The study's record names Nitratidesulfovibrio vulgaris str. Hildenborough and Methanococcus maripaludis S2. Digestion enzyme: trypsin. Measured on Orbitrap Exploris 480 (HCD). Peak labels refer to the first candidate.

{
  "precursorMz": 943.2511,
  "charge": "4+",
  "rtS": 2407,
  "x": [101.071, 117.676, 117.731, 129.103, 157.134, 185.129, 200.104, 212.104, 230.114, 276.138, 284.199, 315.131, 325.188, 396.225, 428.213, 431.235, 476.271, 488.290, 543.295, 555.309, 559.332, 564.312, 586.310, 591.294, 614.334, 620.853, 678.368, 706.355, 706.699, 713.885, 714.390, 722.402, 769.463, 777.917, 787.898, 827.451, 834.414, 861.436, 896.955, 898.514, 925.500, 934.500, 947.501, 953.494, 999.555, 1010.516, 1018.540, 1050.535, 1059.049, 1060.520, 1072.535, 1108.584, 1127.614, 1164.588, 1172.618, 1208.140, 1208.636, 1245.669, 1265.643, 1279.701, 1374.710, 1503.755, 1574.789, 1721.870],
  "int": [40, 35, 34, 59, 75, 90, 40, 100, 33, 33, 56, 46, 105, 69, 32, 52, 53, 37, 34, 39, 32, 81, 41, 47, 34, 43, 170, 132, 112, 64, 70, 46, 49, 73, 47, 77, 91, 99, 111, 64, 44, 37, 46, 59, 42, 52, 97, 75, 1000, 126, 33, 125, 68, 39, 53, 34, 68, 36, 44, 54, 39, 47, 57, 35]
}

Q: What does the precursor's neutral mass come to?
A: Neutral mass = 4 × (m/z − 1.00728) = 3768.975 Da.

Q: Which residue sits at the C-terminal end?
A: The residue is arginine (R).

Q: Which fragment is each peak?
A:
* 476.271 = y4
* 591.294 = y5 +D
* 834.414 = y7 +KD
* 947.501 = y8 +I
* 1018.540 = y9 +A
* 1245.669 = y11 +NI
* 1374.710 = y12 +E
* 1503.755 = y13 +E
* 1574.789 = y14 +A
* 787.898 = y14^2+
* 1721.870 = y15 +F
* 861.436 = y15^2+
* 896.955 = y16^2+ +A
* 953.494 = y17^2+ +L
* 1010.516 = y18^2+ +N
* 1059.049 = y19^2+ +P
* 706.355 = y19^3+
* 1108.584 = y20^2+ +V
* 1172.618 = y21^2+ +Q
* 1208.140 = y22^2+ +A
* 1265.643 = y23^2+ +D
* 185.129 = b2 +AL
* 284.199 = b3 +V
* 431.235 = b4 +M(+15.99)
* 559.332 = b5 +K
* 769.463 = b7 +PI
* 898.514 = b8 +E
* 999.555 = b9 +T
* 1127.614 = b10 +Q
* 564.312 = b10^2+
* 620.853 = b11^2+ +L
* 678.368 = b12^2+ +D
* 713.885 = b13^2+ +A
* 777.917 = b14^2+ +Q
* 827.451 = b15^2+ +V
* 614.334 = y11-18^2+
* 1050.535 = y19-17^2+
* 555.309 = b10-18^2+
* 157.134 = a2
* 200.104 = internal AQ
* 212.104 = internal PN
* 230.114 = internal TQ
* 276.138 = internal M(+15.99)K
* 315.131 = internal DAQ
* 325.188 = internal QVP
* 396.225 = internal AQVP
* 428.213 = internal QLDA
* 488.290 = internal LVM(+15.99)K
* 543.295 = internal PNLAF
* 101.071 = Imm-Q
* 714.390 = b13^2+ M+1
* 1208.636 = y22^2+ M+1

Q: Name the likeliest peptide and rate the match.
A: ALVM(+15.99)KPIETQLDAQVPNLAFAEENIAIKDDLMGR
How sure: 99%

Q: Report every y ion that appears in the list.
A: y4, y5, y7, y8, y9, y11, y12, y13, y14, y15, y16, y17, y18, y19, y20, y21, y22 and y23.

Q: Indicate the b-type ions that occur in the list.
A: b2, b3, b4, b5, b7, b8, b9, b10, b11, b12, b13, b14 and b15.

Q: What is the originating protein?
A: Pyruvate:ferredoxin oxidoreductase (poR, Q726T1, Nitratidesulfovibrio vulgaris), residues 760 to 793.